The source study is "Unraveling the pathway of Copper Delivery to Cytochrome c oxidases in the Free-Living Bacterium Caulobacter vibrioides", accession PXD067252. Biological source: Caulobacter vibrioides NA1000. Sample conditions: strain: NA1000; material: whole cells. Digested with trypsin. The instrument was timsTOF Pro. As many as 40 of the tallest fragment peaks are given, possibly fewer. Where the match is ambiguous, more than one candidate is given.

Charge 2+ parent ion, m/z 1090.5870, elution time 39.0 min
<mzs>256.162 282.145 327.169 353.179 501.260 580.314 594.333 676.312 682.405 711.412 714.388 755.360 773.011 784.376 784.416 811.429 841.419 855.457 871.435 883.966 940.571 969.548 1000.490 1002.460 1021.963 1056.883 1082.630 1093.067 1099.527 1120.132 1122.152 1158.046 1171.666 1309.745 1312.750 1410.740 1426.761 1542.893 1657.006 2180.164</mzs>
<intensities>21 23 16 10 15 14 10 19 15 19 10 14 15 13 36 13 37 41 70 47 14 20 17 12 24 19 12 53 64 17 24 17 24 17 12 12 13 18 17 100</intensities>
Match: AAIASPTTAAIIVEPVQ[+0.9840]GEGGAR, 0.35
Marked peaks: 256.162: b3 | 594.333: b7-H2O | 784.416: b9 | 855.457: b10 | 871.435: y9 | 883.966: y18++ | 1099.527: y11 | 1309.745: b14 | 2180.164: prec